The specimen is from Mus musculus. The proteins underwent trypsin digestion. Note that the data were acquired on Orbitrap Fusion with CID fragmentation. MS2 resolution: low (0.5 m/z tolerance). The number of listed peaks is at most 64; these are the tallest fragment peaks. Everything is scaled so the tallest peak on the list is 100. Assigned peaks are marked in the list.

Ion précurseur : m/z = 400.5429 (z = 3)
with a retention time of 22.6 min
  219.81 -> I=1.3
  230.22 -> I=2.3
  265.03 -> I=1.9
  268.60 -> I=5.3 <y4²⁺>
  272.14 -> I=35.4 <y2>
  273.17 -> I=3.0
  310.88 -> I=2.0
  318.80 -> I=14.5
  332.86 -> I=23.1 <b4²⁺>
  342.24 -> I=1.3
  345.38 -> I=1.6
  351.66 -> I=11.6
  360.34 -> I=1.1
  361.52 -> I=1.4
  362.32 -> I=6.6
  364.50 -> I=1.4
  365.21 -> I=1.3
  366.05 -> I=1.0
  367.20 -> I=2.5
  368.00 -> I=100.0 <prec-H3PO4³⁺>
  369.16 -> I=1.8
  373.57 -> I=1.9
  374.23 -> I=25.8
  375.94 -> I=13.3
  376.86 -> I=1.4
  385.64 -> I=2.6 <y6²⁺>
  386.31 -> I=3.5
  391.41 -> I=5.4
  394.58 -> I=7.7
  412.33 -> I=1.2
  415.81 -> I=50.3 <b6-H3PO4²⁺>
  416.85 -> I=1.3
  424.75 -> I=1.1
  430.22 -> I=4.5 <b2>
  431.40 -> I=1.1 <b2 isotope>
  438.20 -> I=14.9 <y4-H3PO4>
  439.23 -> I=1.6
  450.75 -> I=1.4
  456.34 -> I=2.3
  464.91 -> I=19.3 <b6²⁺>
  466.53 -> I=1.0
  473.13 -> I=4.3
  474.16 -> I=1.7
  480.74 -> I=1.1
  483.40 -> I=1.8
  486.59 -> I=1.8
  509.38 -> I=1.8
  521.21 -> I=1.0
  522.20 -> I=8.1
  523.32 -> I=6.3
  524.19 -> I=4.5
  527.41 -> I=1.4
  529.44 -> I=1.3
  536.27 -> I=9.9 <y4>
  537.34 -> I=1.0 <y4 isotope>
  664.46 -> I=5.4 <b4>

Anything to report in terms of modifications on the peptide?
Yes (a TMT 6/10/11-plex tag on the N-terminus and phosphorylation on S6).

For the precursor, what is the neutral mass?
Mass (neutral) 1198.607 Da, computed as (m/z − 1.00728) × 3.

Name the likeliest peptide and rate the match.
(tmt)-VTPHPS(ph)PR
Reliability: highly likely, 95%
Other contenders: nothing close